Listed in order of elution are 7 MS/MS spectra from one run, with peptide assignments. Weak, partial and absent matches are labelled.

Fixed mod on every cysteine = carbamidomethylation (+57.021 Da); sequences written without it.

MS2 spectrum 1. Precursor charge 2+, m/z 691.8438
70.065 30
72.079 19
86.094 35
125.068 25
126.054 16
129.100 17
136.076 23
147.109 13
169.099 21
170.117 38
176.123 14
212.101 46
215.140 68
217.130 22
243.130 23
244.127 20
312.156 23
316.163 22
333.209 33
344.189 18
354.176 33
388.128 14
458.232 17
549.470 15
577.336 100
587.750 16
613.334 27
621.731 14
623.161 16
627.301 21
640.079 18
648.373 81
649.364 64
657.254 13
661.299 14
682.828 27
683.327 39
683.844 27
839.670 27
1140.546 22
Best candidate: no reliable match

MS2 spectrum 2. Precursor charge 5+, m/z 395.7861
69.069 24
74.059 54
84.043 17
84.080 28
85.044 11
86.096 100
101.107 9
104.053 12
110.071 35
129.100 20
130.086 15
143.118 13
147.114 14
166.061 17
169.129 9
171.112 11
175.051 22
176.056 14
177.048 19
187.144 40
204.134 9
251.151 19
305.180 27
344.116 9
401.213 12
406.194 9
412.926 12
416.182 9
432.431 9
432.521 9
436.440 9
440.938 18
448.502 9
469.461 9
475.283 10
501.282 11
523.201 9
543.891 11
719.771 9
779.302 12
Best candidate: TLIHGEDDEHSLDGITGK, carrying a potassium ion in place of a proton (+37.956 Da) at an undetermined site
Match probability: 40%
Lower-ranked matches: something unlisted, 60%
Peak assignments: 74.059 is y1++ | 84.043 is immonium E-H2O | 84.080 is immonium K-NH3 | 86.096 is immonium L/I | 101.107 is immonium K | 110.071 is immonium H | 129.100 is y1-H2O | 130.086 is y1-NH3 | 143.118 is int(GI-CO) | 147.114 is y1 | 171.112 is int(GI) | 187.144 is a2 | 204.134 is y2 | 251.151 is int(IH) | 305.180 is y3 | 475.283 is y5 | 779.302 is b14++

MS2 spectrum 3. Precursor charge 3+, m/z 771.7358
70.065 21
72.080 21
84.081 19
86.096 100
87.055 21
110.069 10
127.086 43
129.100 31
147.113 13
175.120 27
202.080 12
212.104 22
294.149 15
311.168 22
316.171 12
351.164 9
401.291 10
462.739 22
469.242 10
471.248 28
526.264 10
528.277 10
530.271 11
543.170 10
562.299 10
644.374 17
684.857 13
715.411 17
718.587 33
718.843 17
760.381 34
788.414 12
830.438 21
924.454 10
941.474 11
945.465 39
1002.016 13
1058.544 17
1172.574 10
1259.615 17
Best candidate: NPVGTGPFK[Carbamyl]LSNLDDANEIIR
Match probability: 90%
Formula: C100H161N29O34 | Protein: ABC transporter substrate-binding protein (oppA, I3R270) | Protein positions: 224-244
Peak assignments: 70.065 is immonium P | 72.080 is immonium V | 86.096 is immonium L/I | 87.055 is a1 | 175.120 is y1 | 202.080 is int(SN) | 212.104 is b2 | 294.149 is b3-NH3 | 311.168 is b3 | 351.164 is b4-NH3 | 401.291 is y3 | 462.739 is b9-NH3++ | 469.242 is b5 | 471.248 is b9++ | 526.264 is b6 | 562.299 is b11-H2O++ | 644.374 is y5 | 684.857 is b13++ | 715.411 is y6 | 830.438 is y7 | 924.454 is b9-NH3 | 941.474 is b9 | 945.465 is y8 | 1002.016 is y18++ | 1058.544 is y9 | 1172.574 is y10 | 1259.615 is y11

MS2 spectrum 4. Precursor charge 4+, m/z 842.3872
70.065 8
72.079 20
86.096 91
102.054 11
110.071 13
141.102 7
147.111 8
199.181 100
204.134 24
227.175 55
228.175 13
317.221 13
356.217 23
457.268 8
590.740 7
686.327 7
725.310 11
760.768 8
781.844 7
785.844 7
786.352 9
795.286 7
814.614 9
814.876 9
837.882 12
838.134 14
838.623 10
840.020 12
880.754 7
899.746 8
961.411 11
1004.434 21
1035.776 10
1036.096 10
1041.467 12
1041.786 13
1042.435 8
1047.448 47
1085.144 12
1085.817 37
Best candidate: unknown

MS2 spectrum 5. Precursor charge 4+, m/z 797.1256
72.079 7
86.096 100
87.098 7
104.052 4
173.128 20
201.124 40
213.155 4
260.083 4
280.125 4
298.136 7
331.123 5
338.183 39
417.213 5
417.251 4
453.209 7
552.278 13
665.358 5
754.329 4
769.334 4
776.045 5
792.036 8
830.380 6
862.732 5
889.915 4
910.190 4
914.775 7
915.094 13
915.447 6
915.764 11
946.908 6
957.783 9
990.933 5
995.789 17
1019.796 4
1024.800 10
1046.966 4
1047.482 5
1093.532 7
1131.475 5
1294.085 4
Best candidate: LSDGAGVVLLAADAAAQEMGVDPMAELVDYR, carrying a calcium ion in place of two protons (+37.947 Da) at an undetermined site
Match probability: 40%
Lower-ranked matches: something unlisted, 60%
Peak assignments: 72.079 is immonium V | 86.096 is immonium L/I | 87.098 is immonium L/I isotope | 104.052 is immonium M | 173.128 is a2 | 201.124 is b2 | 298.136 is b3-H2O | 331.123 is int(SDGA) | 338.183 is y2 | 453.209 is y3 | 552.278 is y4 | 665.358 is y5 | 1093.532 is y9

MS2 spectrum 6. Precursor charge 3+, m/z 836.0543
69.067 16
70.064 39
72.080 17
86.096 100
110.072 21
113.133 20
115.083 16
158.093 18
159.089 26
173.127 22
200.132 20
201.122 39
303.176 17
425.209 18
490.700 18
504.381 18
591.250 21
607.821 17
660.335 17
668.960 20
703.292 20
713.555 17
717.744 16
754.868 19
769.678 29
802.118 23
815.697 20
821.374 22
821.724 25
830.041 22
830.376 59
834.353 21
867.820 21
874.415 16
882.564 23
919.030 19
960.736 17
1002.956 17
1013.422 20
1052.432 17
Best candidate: ISWDEALTEIAEHVVDEVEAGR plus a calcium ion in place of two protons (+37.947 Da), site not determined
Match probability: 40%
Lower-ranked matches: something unlisted, 60%
Peak assignments: 72.080 is immonium V | 86.096 is immonium L/I | 110.072 is immonium H | 158.093 is y1-NH3 | 159.089 is immonium W | 173.127 is a2 | 201.122 is b2 | 303.176 is y3 | 830.041 is p-H2O+++ | 830.376 is p-NH3+++ | 874.415 is y8 | 1002.956 is y18++

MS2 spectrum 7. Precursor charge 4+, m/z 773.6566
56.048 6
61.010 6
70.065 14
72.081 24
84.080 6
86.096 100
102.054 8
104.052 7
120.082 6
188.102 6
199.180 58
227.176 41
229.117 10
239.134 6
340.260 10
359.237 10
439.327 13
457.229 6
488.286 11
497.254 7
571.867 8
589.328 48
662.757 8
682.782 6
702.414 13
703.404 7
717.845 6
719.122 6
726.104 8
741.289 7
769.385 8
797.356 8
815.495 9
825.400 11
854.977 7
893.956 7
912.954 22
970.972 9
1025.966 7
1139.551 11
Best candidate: ILLVDEPTSALDPETSVEVMDLLTEIAR plus a sodium ion in place of a proton (+21.982 Da), site not determined
Match probability: 40%
Lower-ranked matches: something unlisted, 60%
Peak assignments: 70.065 is immonium P | 72.081 is immonium V | 86.096 is immonium L/I | 102.054 is immonium E | 104.052 is immonium M | 199.180 is a2 | 227.176 is b2 | 229.117 is int(LD) | 340.260 is b3 | 359.237 is y3 | 439.327 is b4 | 457.229 is int(LVDE) | 488.286 is y4 | 589.328 is y5 | 702.414 is y6 | 769.385 is p-NH3++++ | 815.495 is y7 | 912.954 is y16++

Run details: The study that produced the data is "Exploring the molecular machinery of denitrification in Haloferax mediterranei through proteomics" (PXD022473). The sample originates from Haloferax mediterranei ATCC 33500. The sample: strain: R-4 (ATCC 33500); material: membrane fraction (detergent micelles); genotype: wild type; treatment: anaerobic with 50 mM nitrate (denitrifying); time: 6 days anaerobic incubation; medium: 20% salt water with 0.5% yeast extract; extract: Triton X-100 solubilised membrane proteins; method: reversed-phase peptide LC, positive ESI QTOF, Auto MS/MS. Cleavage enzyme: trypsin. The fragments were produced by CID.